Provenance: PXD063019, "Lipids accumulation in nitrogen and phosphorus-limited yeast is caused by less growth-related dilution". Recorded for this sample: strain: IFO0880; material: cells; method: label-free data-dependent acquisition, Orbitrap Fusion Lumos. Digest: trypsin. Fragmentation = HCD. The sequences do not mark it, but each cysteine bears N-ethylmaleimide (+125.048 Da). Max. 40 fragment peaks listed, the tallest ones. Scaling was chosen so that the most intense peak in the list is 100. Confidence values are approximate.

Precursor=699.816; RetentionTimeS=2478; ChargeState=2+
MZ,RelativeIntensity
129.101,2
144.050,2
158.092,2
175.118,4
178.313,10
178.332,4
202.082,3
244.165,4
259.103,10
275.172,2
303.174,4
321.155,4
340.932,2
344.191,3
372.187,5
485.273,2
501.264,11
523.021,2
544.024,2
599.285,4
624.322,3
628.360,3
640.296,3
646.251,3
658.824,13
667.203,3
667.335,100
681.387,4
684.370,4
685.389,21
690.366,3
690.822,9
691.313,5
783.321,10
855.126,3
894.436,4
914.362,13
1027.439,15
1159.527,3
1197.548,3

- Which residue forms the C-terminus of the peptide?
  Arginine (R).

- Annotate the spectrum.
  158.092,y1-NH3
175.118,y1
202.082,b2
259.103,b3
303.174,y3
344.191,a4
372.187,b4
485.273,b5
599.285,y10++
646.251,y5
690.822,parent-H2O++
691.313,parent-NH3++
783.321,y6
914.362,y7
1027.439,y8
1197.548,y10

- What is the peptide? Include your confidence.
  SNGIIMHCDGAR (confidence 99%)

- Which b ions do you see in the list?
  b2, b3, b4 and b5.

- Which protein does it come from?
  FGENESH: predicted gene_8.424 protein (FGENESH: predicted gene_8.424, A0A0K3CIB7, Rhodotorula toruloides), residues 217 to 228 (other genes whose proteins hold it: 3).